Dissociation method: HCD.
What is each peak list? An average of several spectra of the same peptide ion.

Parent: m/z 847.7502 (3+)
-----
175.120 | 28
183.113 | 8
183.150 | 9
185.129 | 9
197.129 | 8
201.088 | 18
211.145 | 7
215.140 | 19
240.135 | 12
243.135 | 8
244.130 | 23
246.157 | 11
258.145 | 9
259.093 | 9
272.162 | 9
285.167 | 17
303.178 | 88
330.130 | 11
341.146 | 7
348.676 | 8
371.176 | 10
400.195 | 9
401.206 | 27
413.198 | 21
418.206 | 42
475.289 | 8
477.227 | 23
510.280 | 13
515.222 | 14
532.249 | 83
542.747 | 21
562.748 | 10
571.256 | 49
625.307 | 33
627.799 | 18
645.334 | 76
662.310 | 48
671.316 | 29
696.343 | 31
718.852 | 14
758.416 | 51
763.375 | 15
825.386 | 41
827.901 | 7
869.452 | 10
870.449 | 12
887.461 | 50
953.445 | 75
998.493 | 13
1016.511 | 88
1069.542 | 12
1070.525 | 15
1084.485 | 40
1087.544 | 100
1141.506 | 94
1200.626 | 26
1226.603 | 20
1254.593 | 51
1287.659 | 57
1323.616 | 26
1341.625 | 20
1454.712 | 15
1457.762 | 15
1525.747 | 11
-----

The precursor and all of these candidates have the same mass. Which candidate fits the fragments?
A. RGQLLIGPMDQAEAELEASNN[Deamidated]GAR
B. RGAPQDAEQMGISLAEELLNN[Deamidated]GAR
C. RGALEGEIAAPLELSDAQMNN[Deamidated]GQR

RGAPQDAEQMGISLAEELLNN[Deamidated]GAR, listed as B. b and y ions matched to peaks: 5 for A, 34 for B and 3 for C.

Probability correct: 99%
Fragment assignments: 175.120 [y1], 185.129 [LA internal], 201.088 [AE internal], 215.140 [EL-CO internal], 240.135 [GIS-H2O internal], 243.135 [EL internal], 246.157 [y2], 258.145 [GIS internal], 259.093 [EE internal], 272.162 [SLA internal], 285.167 [b3], 303.178 [y3], 330.130 [AEE internal], 341.146 [PQD internal], 348.676 [b7²⁺], 400.195 [y4-H2O], 401.206 [SLAE internal], 413.198 [b8²⁺], 418.206 [y4], 477.227 [b9²⁺], 510.280 [b5], 515.222 [y5-NH3], 532.249 [y5], 542.747 [b10²⁺], 562.748 [b11-NH3²⁺], 571.256 [b11²⁺], 625.307 [b6], 627.799 [b12²⁺], 645.334 [y6], 662.310 [b13-H2O²⁺], 671.316 [b13²⁺], 696.343 [b7], 718.852 [b14-H2O²⁺], 758.416 [y7], 763.375 [b15²⁺], 825.386 [b8], 827.901 [b16²⁺], 869.452 [y8-H2O], 887.461 [y8], 953.445 [b9], 998.493 [y9-H2O], 1016.511 [y9], 1084.485 [b10], 1087.544 [y10], 1141.506 [b11], 1200.626 [y11], 1226.603 [a12], 1254.593 [b12], 1287.659 [y12], 1323.616 [b13-H2O], 1341.625 [b13], 1454.712 [b14], 1457.762 [y14], 1525.747 [b15]